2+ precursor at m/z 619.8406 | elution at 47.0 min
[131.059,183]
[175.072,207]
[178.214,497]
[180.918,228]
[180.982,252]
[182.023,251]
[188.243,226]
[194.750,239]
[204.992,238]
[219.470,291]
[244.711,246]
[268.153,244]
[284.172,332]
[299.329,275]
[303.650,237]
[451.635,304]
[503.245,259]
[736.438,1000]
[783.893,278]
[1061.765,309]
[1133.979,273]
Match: SSTNIPELLHK
Assignment confidence: 90%
PTMs: none; Calculated mass: 1237.6667 Da; Intensity explained: 28%; Cleavages seen: 3 of 10; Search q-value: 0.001; Organism: Plasmodium berghei; Measured neutral mass: 1237.667 Da
Assigned peaks: b2 175.072, y2 284.172, b5 503.245, y6 736.438

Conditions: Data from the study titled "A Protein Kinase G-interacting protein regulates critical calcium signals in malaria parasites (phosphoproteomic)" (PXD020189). Species of origin: Plasmodium berghei ANKA. Proteins separated by SDS-PAGE, 180-220 kDa band excised, in-gel trypsin digestion, TiO2 then Fe-NTA phosphopeptide enrichment; nanoLC C18 90 min gradient, Orbitrap Fusion Lumos DDA with HCD. Proteins were subjected to digestion with trypsin. Spectra were acquired on Orbitrap Fusion Lumos.